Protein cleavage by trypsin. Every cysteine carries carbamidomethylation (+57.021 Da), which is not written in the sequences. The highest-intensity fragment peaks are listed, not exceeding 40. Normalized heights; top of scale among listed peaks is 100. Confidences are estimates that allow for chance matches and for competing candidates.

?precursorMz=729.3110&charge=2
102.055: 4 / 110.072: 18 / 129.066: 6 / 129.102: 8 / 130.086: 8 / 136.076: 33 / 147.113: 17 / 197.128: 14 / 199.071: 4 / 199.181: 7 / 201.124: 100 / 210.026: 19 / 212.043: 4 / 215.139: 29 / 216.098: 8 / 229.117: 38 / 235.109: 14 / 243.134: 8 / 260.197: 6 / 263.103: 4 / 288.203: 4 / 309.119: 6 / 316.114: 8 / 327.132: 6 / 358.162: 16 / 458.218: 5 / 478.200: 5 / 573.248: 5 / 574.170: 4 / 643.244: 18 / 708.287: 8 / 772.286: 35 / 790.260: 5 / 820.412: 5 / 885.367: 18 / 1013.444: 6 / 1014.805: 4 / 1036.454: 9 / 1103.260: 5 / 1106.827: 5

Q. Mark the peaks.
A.
* 147.113 = y1
* 643.244 = y5
* 772.286 = y6
* 885.367 = y7
* 1013.444 = y8
* 229.117 = b2
* 358.162 = b3
* 573.248 = b5
* 129.102 = y1-H2O
* 130.086 = y1-NH3
* 708.287 = y6-CH4SO
* 201.124 = a2
* 215.139 = int LE-CO
* 216.098 = int SQ
* 243.134 = int LE
* 102.055 = E immonium

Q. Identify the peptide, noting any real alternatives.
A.
1. DLESQIESM(ox)M(ox)DK - 0.99

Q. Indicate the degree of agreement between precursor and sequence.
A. We calculate m/z 729.3104, so the error is +0.9 ppm.

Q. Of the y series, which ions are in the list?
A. y1, y5, y6, y7 and y8.

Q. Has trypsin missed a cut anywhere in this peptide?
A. Count: 0.